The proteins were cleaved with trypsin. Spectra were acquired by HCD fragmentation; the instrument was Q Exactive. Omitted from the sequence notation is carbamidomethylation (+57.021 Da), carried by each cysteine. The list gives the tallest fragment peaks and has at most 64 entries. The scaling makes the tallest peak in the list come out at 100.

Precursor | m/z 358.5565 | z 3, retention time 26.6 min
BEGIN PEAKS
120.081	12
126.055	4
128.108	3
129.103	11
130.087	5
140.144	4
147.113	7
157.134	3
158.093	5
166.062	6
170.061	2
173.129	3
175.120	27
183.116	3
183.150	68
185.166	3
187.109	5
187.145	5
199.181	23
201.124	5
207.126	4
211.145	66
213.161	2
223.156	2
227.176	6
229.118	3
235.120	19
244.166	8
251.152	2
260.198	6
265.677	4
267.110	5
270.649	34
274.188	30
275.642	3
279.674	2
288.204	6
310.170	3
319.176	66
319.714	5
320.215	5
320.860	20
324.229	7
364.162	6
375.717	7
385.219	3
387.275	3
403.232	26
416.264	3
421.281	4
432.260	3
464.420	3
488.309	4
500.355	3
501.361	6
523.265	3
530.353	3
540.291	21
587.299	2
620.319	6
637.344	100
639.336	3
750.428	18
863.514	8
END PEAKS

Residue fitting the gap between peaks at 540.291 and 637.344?
Gap: 97.053 | Match: proline (P) | Residue mass: 97.053

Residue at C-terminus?
R (arginine).

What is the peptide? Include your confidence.
LPLLPHEVR
Posterior probability: 99%
Competing matches: nothing close

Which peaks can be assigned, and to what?
158.093 = y1-NH3, 175.120 = y1, 183.150 = a2, 199.181 = int(LL-CO), 201.124 = int(EV-CO), 207.126 = int(PH-CO), 211.145 = b2, 227.176 = int(LL), 229.118 = int(EV), 235.120 = int(PH), 267.110 = int(HE), 270.649 = y4^2, 274.188 = y2, 310.170 = y5-H2O^2, 319.176 = y5^2, 320.860 = y8^3, 324.229 = b3, 364.162 = int(PHE), 375.717 = y6^2, 385.219 = y3-H2O, 403.232 = y3, 421.281 = int(PLLP), 432.260 = y7^2, 523.265 = y4-NH3, 540.291 = y4, 620.319 = y5-NH3, 637.344 = y5, 750.428 = y6, 863.514 = y7